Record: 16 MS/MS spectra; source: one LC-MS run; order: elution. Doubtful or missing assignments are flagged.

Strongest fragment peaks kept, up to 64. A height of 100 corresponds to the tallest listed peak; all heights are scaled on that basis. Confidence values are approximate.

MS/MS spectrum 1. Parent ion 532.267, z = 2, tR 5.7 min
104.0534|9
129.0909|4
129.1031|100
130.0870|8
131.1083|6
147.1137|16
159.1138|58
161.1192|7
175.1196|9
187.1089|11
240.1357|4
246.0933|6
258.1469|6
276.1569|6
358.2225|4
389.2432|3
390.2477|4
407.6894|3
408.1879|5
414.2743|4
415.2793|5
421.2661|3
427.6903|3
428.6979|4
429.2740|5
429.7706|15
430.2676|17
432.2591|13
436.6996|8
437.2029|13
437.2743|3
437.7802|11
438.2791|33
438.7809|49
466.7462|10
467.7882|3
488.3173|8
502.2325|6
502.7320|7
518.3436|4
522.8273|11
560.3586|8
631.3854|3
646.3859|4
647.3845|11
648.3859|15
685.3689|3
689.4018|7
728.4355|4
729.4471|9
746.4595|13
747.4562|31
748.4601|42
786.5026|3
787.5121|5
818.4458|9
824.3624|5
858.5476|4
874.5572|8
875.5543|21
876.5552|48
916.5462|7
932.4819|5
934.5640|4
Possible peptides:
* MNEEKGLSR [90%]
Elemental formula: C42H74N14O16S | Intensity explained: 11% | Backbone bonds with an ion: 6 of 8 | Neutral mass: 1062.519 Da | Residues whose order the peaks leave open: G6-S8
Assigned peaks:
- y1, 175.12
- y4, 432.26
- y5, 560.36
- y6, 689.40
- y7, 818.45
- y8, 932.48
- y8 2+, 466.75
- b2, 246.09
- b8-NH3 2+, 436.70
- imm. M, 104.05

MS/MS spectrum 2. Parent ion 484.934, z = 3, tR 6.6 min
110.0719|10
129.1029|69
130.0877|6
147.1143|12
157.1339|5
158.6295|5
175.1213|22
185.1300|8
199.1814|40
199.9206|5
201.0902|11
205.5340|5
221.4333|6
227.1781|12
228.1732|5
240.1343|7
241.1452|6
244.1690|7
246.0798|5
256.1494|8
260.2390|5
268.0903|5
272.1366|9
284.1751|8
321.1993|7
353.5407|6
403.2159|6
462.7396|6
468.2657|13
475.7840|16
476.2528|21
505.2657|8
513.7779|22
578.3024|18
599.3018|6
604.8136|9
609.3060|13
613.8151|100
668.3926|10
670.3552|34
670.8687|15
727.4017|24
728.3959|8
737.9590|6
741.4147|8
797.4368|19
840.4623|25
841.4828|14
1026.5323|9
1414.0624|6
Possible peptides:
* LLAETQEHERVK [99%]
Elemental formula: C62H105N19O21 | Intensity explained: 57% | Backbone bonds with an ion: 7 of 11 | Neutral mass: 1451.780 Da | Residues whose order the peaks leave open: T5-Q6, H8-V11
Assigned peaks:
- y1, 147.11
- y5, 668.39
- y6, 797.44
- y8, 1026.53
- y8 2+, 513.78
- y9 2+, 578.30
- y10 2+, 613.82
- y11 2+, 670.36
- b2, 227.18
- y1-H2O, 129.10
- y1-NH3, 130.09
- y2-H2O, 228.17
- y8-NH3 2+, 505.27
- y10-H2O 2+, 604.81
- a2, 199.18
- int(LA-CO), 157.13
- int(LA), 185.13
- int(AE), 201.09
- imm. H, 110.07

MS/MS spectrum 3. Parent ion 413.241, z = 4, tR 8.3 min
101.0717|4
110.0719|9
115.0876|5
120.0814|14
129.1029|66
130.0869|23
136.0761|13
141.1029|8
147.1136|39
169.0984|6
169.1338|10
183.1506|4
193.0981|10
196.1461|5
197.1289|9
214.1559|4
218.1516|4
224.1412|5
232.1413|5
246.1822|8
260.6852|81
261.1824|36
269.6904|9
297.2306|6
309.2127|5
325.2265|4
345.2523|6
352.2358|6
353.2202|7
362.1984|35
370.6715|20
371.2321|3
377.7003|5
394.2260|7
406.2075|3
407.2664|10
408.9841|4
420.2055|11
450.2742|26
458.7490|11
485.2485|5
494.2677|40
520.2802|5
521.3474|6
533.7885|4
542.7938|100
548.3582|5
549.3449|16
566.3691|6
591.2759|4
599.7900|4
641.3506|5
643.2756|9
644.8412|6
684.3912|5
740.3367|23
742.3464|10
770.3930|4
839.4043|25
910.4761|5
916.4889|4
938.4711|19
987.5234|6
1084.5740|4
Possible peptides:
* QLKPVPAENRGDVVK [99%]
Elemental formula: C72H124N22O22 | Intensity explained: 55% | Backbone bonds with an ion: 7 of 14 | Neutral mass: 1648.935 Da | Residues whose order the peaks leave open: Q1-V5, N9-D12
Assigned peaks:
- y1, 147.11
- y2, 246.18
- y3, 345.25
- y7 2+, 394.23
- y8, 916.49
- y8 2+, 458.75
- y9, 987.52
- y9 2+, 494.27
- y10, 1084.57
- y10 2+, 542.79
- y10 3+, 362.20
- b5, 566.37
- y1-H2O, 129.10
- y1-NH3, 130.09
- y10-H2O 2+, 533.79
- b2-H2O, 224.14
- b3-H2O, 352.24
- b3-NH3, 353.22
- b4-NH3, 450.27
- b5-H2O, 548.36
- b5-NH3, 549.34
- b12-NH3 2+, 644.84
- a1, 101.07
- a2, 214.16
- precursor-NH3 4+, 408.98
- int(PA-CO), 141.10
- int(PA), 169.10
- int(PV-CO), 169.13
- int(PV), 197.13
- int(KPV), 325.23

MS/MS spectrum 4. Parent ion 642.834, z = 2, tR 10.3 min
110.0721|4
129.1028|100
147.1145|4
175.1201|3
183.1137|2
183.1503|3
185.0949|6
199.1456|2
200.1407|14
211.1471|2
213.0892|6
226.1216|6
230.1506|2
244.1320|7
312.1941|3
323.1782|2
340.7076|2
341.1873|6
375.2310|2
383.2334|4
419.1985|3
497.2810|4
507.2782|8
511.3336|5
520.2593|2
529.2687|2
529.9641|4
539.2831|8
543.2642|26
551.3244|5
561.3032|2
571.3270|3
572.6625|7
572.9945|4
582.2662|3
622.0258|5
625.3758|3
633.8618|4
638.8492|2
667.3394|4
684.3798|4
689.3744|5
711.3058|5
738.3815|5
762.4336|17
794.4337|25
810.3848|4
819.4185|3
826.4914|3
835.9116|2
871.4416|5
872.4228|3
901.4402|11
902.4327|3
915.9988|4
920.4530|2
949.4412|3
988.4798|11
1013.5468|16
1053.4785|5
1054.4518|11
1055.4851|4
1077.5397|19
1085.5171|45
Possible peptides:
* AKPSYAYEVEK [99%]
Elemental formula: C59H89N13O19 | Intensity explained: 48% | Backbone bonds with an ion: 7 of 10 | Neutral mass: 1283.653 Da | Residues whose order the peaks leave open: A1-K2, Y7-E8, V9-E10
Assigned peaks:
- y1, 147.11
- y3, 375.23
- y5, 667.34
- y6, 738.38
- y7, 901.44
- y8, 988.48
- y9, 1085.52
- y9 2+, 543.26
- b2, 200.14
- y1-H2O, 129.10
- b2-NH3, 183.11
- b5-H2O, 529.27
- int(PSYA), 419.20
- int(PSYAY), 582.27
- int(PSYAYE), 711.31

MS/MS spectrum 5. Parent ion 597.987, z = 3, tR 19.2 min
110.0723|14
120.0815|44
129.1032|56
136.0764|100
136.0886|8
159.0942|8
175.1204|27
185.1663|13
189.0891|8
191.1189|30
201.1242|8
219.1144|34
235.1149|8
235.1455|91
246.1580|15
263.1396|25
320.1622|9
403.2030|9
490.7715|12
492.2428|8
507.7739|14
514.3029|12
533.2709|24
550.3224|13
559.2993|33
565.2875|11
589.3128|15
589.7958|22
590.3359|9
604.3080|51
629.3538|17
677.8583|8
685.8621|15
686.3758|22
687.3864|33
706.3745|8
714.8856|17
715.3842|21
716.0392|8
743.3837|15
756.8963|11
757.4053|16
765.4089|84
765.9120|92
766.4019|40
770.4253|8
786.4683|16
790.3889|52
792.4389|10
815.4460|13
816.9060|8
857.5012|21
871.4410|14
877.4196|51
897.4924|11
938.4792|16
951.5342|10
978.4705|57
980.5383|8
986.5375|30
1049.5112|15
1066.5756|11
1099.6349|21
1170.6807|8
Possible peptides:
* YVTGNSAIEAVKGVGNGR [99%]
Elemental formula: C76H126N24O26 | Intensity explained: 47% | Backbone bonds with an ion: 13 of 17 | Neutral mass: 1790.939 Da | Residues whose order the peaks leave open: Y1-V2, G13-V14, G15-G17
Assigned peaks:
- y1, 175.12
- y4, 403.20
- y6, 559.30
- y7, 687.39
- y8, 786.47
- y9, 857.50
- y10, 986.54
- y11, 1099.63
- y11 2+, 550.32
- y12, 1170.68
- y13 2+, 629.35
- y14 2+, 686.38
- y15 2+, 714.89
- y16 2+, 765.41
- b2, 263.14
- y14-NH3 2+, 677.86
- y15-NH3 2+, 706.37
- y16-NH3 2+, 756.90
- b15-NH3 2+, 715.38
- a2, 235.15
- imm. Y, 136.08
- y16 2+ isotope, 765.91
Apparently also in the isolation window: FATSWATQER (2+), giving b2 219.11, b3 320.16, y4 533.27, y5 604.31, y6 790.39, y7 877.42, y8 978.47, y9 1049.51

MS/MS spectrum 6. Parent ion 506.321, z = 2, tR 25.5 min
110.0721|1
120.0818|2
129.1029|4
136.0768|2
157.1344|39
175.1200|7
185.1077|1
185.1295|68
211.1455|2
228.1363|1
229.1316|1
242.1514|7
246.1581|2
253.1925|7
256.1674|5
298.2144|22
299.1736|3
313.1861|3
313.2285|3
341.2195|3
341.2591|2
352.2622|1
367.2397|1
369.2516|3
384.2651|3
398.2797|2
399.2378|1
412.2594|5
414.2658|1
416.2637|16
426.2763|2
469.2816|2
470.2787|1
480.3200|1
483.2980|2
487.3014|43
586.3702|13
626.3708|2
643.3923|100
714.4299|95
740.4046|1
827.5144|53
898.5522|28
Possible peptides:
* IALAGVAGLAR [99%]
Elemental formula: C45H82N14O12 | Intensity explained: 93% | Backbone bonds with an ion: 9 of 10 | Neutral mass: 1010.627 Da | Residues whose order the peaks leave open: G8-L9
Assigned peaks:
- y1, 175.12
- y2, 246.16
- y4, 416.26
- y5, 487.30
- y6, 586.37
- y7, 643.39
- y8, 714.43
- y9, 827.51
- y10, 898.55
- b2, 185.13
- b3, 298.21
- b4, 369.25
- b5, 426.28
- y2-NH3, 229.13
- y4-NH3, 399.24
- y5-NH3, 470.28
- y7-NH3, 626.37
- a2, 157.13
- a4, 341.26
- a5, 398.28
- int(AGV), 228.14
- int(LAG), 242.15
- int(ALA), 256.17
- int(AGVA), 299.17
- int(ALAG), 313.19
- int(LAGV), 341.22

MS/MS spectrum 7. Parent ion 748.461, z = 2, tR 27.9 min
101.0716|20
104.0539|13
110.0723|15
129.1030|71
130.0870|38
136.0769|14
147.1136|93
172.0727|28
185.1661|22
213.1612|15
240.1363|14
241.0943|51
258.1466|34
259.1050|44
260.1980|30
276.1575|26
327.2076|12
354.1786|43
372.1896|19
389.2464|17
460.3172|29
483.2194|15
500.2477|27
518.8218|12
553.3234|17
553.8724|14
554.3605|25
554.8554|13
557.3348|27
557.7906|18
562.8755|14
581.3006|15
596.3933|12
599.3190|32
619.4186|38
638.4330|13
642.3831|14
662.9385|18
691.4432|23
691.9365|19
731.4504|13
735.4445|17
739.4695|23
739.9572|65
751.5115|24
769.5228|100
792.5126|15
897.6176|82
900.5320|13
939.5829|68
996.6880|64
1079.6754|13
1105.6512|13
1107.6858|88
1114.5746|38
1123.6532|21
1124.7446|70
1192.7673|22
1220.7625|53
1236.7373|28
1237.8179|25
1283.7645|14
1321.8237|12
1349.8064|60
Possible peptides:
* NGSIQVKPLVSLLK [90%]
Elemental formula: C68H122N18O19 | Intensity explained: 63% | Backbone bonds with an ion: 11 of 13 | Neutral mass: 1494.907 Da | Residues whose order the peaks leave open: P8-V10
Assigned peaks:
- y1, 147.11
- y2, 260.20
- y4, 460.32
- y7, 769.52
- y8, 897.62
- y9, 996.69
- y10, 1124.74
- y10 2+, 562.88
- y11 2+, 619.42
- y12 2+, 662.94
- y13 2+, 691.44
- b2, 172.07
- b3, 259.11
- b4, 372.19
- b5, 500.25
- b6, 599.32
- b11, 1123.65
- b12, 1236.74
- y1-H2O, 129.10
- y1-NH3, 130.09
- y7-H2O, 751.51
- y10-H2O 2+, 553.87
- y10-NH3 2+, 554.36
- b3-H2O, 241.09
- b4-H2O, 354.18
- b5-NH3, 483.22
- b11-H2O, 1105.65
- b11-H2O 2+, 553.32
- precursor-H2O 2+, 739.47
- precursor-NH3 2+, 739.96
- int(GSI-H2O), 240.14
- int(GSI), 258.15
- imm. Q, 101.07
Apparently also in the isolation window: IVNIRPVFPALEK (2+), giving b2 213.16, y2 276.16, y5 557.33, b5 596.39, b7 792.51, b8 939.58, b11 1220.76, b12 1349.81

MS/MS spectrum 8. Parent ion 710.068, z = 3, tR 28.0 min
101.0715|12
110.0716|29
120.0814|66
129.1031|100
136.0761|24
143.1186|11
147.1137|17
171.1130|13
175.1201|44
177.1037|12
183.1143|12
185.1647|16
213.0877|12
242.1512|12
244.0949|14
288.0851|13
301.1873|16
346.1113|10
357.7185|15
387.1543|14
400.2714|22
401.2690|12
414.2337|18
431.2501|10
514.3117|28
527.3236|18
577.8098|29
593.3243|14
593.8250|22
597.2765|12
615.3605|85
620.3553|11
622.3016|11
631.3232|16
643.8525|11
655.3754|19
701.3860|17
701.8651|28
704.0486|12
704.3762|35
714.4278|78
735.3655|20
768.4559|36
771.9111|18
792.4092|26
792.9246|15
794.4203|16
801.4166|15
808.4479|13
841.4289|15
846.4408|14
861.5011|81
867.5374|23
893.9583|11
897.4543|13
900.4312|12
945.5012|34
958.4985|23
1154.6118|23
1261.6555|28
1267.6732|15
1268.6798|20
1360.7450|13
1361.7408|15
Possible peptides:
* LGDKIQLVGDDLFVTNPKR [99%]
Elemental formula: C95H158N26O29 | Intensity explained: 59% | Backbone bonds with an ion: 13 of 18 | Neutral mass: 2127.182 Da | Residues whose order the peaks leave open: L1-G2, D3-K4, G9-D11, P17-K18
Assigned peaks:
- y1, 175.12
- y3, 400.27
- y4, 514.31
- y5, 615.36
- y6, 714.43
- y6 2+, 357.72
- y7, 861.50
- y7 2+, 431.25
- y11, 1261.66
- y11 2+, 631.32
- y12, 1360.75
- b2, 171.11
- b4, 414.23
- b5, 527.32
- b6, 655.38
- b7, 768.46
- b8, 867.54
- b11, 1154.61
- b11 2+, 577.81
- b12, 1267.67
- y10-H2O 2+, 593.83
- y14-NH3 2+, 792.92
- a2, 143.12
- precursor-H2O 3+, 704.05
- precursor-NH3 3+, 704.38
- int(IQ), 242.15
- int(GDD), 288.09
- int(VGDD), 387.15
- imm. Q, 101.07
- imm. F, 120.08
- b12 isotope, 1268.68
- y12 isotope, 1361.74

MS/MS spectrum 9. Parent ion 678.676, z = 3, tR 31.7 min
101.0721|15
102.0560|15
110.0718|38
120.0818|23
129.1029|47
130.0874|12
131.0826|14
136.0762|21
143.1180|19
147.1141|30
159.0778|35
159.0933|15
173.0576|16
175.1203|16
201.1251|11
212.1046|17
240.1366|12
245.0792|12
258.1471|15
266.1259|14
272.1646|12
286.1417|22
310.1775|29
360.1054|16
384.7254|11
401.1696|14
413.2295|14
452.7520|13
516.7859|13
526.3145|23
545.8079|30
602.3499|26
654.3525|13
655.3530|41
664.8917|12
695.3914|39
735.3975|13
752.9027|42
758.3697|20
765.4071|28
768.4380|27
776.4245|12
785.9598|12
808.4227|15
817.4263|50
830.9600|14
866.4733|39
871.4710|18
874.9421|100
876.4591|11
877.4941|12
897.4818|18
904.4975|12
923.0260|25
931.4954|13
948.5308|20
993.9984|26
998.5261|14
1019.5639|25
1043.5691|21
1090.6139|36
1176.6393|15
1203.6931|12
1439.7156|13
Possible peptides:
* DGLDEDWLAAAQRSPVYK [99%]
Elemental formula: C90H136N24O30 | Intensity explained: 49% | Backbone bonds with an ion: 12 of 17 | Neutral mass: 2033.006 Da | Residues whose order the peaks leave open: D1-G2, Q12-V16
Assigned peaks:
- y1, 147.11
- y2, 310.18
- y7, 877.49
- y8, 948.53
- y9, 1019.56
- y10, 1090.61
- y10 2+, 545.81
- y11, 1203.69
- y11 2+, 602.35
- y12 2+, 695.39
- y13 2+, 752.90
- y14 2+, 817.43
- y15 2+, 874.94
- b2, 173.06
- b3, 286.14
- b4, 401.17
- y1-H2O, 129.10
- y1-NH3, 130.09
- y14-H2O 2+, 808.42
- a3, 258.15
- int(DE), 245.08
- int(DED), 360.11
- imm. Q, 101.07
- imm. E, 102.06
- imm. Y, 136.08
- imm. W, 159.09
Apparently also in the isolation window: SALPNSEILIHQPLIGGHGLSGQATEIEIHTR (5+), giving b2 159.08, y1 175.12, b3 272.16, y3 413.23, y4 526.31, y5 655.35, y6 768.44, y7 897.48

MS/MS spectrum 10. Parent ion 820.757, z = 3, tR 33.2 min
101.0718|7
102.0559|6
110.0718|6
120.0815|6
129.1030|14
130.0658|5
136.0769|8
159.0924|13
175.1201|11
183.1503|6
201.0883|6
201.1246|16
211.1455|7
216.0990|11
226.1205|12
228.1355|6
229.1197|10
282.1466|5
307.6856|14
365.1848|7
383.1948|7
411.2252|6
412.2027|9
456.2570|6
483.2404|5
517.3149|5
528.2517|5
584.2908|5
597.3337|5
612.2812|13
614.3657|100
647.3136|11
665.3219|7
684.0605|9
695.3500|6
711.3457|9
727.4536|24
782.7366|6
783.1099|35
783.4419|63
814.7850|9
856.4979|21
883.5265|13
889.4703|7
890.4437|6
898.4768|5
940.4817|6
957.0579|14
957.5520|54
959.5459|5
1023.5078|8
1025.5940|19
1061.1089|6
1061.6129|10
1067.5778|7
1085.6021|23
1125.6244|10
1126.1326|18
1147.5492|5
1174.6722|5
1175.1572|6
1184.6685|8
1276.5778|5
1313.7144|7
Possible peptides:
* EVATYTPQWAEVQTEIPAGTIR [99%]
Elemental formula: C110H170N28O36 | Intensity explained: 61% | Backbone bonds with an ion: 12 of 21 | Neutral mass: 2459.249 Da | Residues whose order the peaks leave open: E1-V2, A3-T6, P7-Q8, W9-A10, A18-I21
Assigned peaks:
- y1, 175.12
- y5, 517.31
- y6, 614.37
- y6 2+, 307.69
- y7, 727.45
- y8, 856.50
- y9, 957.55
- y10, 1085.60
- y11, 1184.67
- y12, 1313.71
- y16 2+, 898.48
- b2, 229.12
- b6, 665.32
- b8, 890.44
- b10, 1147.55
- b11, 1276.58
- y6-NH3, 597.33
- y10-H2O, 1067.58
- y16-H2O 2+, 889.47
- y17-NH3 2+, 940.48
- b3-H2O, 282.15
- b4-H2O, 383.19
- b6-H2O, 647.31
- a1, 102.06
- a2, 201.12
- int(IP-CO), 183.15
- int(AE), 201.09
- int(IP), 211.15
- int(PQ), 226.12
- int(VQ), 228.14
- int(EIPA), 411.23
- int(PQW), 412.20
- int(PQWA), 483.24
- int(PQWAE), 612.28
- int(PQWAEV), 711.35
- imm. Q, 101.07
- imm. Y, 136.08
- imm. W, 159.09

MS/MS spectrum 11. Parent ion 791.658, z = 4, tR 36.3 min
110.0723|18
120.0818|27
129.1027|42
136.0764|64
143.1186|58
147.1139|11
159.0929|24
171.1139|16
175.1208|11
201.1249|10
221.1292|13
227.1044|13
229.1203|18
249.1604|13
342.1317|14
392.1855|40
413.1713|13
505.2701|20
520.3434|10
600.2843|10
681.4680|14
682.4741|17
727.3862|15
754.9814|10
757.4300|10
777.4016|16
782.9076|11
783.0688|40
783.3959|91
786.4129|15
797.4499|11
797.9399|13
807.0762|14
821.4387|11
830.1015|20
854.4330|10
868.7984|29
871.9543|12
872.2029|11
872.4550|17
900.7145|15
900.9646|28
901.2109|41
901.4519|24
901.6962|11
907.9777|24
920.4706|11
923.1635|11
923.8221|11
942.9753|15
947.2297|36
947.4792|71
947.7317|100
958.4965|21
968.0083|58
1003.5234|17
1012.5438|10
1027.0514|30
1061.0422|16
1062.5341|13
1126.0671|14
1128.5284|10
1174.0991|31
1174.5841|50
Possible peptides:
* DLYLLGAAPEDAPDEPTHLELGFKEGIPR [90%]
Elemental formula: C143H219N35O46 | Intensity explained: 27% | Backbone bonds with an ion: 9 of 28 | Neutral mass: 3162.603 Da | Residues whose order the peaks leave open: D1-L2, L5-A8, P9-E10, P13-E15, P16-P28
Assigned peaks:
- y1, 175.12
- y14 2+, 797.45
- y17 2+, 968.01
- y18 2+, 1003.52
- y19 2+, 1061.04
- y21 2+, 1174.10
- y21 3+, 783.07
- b2, 229.12
- b3, 392.19
- b4, 505.27
- a2, 201.12
- int(PED), 342.13
- int(APED), 413.17
- imm. H, 110.07
- imm. F, 120.08
- imm. Y, 136.08

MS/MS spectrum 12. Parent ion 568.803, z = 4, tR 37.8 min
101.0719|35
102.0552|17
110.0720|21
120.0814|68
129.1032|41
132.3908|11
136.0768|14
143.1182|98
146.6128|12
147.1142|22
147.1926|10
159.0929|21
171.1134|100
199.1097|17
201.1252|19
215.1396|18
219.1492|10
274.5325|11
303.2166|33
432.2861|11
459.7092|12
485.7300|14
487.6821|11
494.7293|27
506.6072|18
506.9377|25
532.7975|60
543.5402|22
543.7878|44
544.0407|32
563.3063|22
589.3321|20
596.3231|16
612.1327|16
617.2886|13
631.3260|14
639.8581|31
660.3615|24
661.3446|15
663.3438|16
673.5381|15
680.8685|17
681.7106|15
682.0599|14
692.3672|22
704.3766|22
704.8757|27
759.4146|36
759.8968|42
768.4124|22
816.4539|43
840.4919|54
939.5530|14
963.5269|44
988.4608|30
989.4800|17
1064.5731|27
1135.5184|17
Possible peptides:
* TPPAERNDFSAFVSALHTALK [90%]
Elemental formula: C102H158N28O31 | Intensity explained: 26% | Backbone bonds with an ion: 4 of 20 | Neutral mass: 2271.183 Da | Residues whose order the peaks leave open: P3-H17, T18-L20
Assigned peaks:
- y1, 147.11
- y4, 432.29
- y20 4+, 543.54
- b2, 199.11
- y1-H2O, 129.10
- a2, 171.11
- imm. E, 102.06
- imm. H, 110.07
- imm. F, 120.08
- y20 4+ isotope, 543.79
- y20 4+ 2nd isotope, 544.04

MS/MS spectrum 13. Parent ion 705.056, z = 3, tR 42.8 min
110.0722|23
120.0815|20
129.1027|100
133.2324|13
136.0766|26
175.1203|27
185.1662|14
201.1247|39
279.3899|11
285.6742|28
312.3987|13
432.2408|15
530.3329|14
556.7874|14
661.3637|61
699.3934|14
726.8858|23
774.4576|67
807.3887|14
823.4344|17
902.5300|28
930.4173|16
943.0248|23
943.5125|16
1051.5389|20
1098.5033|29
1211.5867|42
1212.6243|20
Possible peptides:
* DIDDVRESPALKIMELLR [90%]
Elemental formula: C91H157N25O30S | Intensity explained: 46% | Backbone bonds with an ion: 8 of 17 | Neutral mass: 2112.146 Da | Residues whose order the peaks leave open: D1-I2, D3-S8, P9-A10, E15-L17
Assigned peaks:
- y1, 175.12
- y4, 530.33
- y5, 661.36
- y6, 774.46
- y16 2+, 943.02
- b8, 930.42
- b10, 1098.50
- b11, 1211.59
- b13 2+, 726.89
- a2, 201.12

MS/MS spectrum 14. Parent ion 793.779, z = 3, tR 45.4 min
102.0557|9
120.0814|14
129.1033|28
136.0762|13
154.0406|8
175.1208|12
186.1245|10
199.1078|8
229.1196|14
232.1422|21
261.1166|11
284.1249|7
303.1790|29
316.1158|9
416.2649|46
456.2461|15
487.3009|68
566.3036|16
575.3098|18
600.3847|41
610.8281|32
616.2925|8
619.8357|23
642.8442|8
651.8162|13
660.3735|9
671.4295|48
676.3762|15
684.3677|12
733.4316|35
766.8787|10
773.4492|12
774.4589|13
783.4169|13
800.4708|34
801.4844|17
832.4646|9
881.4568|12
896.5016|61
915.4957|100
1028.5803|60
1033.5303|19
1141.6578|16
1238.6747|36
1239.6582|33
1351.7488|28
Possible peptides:
* IGLVNHVYPSSALLDEALALAGR [99%]
Elemental formula: C107H175N29O32 | Intensity explained: 74% | Backbone bonds with an ion: 13 of 22 | Neutral mass: 2378.315 Da | Residues whose order the peaks leave open: I1-V7, P9-A12
Assigned peaks:
- y1, 175.12
- y2, 232.14
- y3, 303.18
- y4, 416.26
- y5, 487.30
- y6, 600.38
- y7, 671.43
- y8, 800.47
- y9, 915.50
- y10, 1028.58
- y11, 1141.66
- b7, 733.43
- b8, 896.50
- b12, 1238.67
- b12 2+, 619.84
- b13, 1351.75
- b13 2+, 676.38
- b11-H2O 2+, 575.31
- b12-H2O 2+, 610.83
- b17-H2O 2+, 881.46
- int(LD), 229.12
- int(DEA), 316.12
- int(PSSAL), 456.25
- imm. E, 102.06
- imm. Y, 136.08

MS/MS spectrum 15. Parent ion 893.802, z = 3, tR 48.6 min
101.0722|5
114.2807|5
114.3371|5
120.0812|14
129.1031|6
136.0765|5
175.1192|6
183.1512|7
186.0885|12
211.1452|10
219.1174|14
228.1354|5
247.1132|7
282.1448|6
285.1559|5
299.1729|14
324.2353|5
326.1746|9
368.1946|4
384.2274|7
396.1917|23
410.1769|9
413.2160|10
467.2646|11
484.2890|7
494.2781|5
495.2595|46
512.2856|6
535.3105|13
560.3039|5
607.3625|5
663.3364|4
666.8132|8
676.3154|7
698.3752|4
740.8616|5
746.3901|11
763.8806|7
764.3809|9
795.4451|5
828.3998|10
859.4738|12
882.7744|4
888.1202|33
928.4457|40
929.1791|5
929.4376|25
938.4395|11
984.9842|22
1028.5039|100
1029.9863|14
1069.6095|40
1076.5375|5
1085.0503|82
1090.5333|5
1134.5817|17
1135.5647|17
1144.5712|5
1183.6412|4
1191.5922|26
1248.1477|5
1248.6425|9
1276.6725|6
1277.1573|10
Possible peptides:
* M(ox)VYGEDKVPVESFLPILWDAVQK [90%]
Elemental formula: C125H191N27O36S | Intensity explained: 26% | Backbone bonds with an ion: 7 of 22 | Neutral mass: 2678.384 Da | Residues whose order the peaks leave open: M1-V2, G4-V8, P9-L14, P15-I16, D19-K23
Assigned peaks:
- y5, 560.30
- y6, 746.39
- y7, 859.47
- y9, 1069.61
- y9 2+, 535.31
- b2, 247.11
- b3, 410.18
- b8, 938.44
- y1-H2O, 129.10
- b12-H2O 2+, 666.81
- b20-H2O 2+, 1144.57
- a2, 219.12
- precursor-NH3 3+, 888.12
- int(AVQ), 299.17
- int(PVE), 326.17
- imm. Q, 101.07
- imm. F, 120.08
- imm. Y, 136.08

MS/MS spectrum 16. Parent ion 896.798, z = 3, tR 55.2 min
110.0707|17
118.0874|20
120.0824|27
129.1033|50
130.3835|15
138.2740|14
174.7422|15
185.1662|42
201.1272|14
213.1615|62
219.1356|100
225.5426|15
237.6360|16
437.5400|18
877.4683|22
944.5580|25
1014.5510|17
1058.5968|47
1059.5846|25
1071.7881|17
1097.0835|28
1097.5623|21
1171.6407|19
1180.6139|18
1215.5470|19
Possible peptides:
* VLVEKFDIGGISSVEDDLKM(ox)FMTV [45%]
* VLVEKFDIGGISSVEDDLKMFM(ox)TV [15%]
* another sequence or form [40%]
Positional isomers that this scan does not fully resolve.
Neutral mass: 2687.372 Da
Assigned peaks (best match):
- y1, 118.09
- y2, 219.14
- b2, 213.16
- b8, 944.56
- b10, 1058.60
- y2-H2O, 201.13
- a2, 185.17
- imm. F, 120.08

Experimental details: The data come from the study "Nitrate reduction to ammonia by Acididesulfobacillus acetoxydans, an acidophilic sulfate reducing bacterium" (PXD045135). Species of origin: Acididesulfobacillus acetoxydans. Proteins were subjected to digestion with trypsin. Instrument and fragmentation method: Orbitrap Exploris 480, HCD.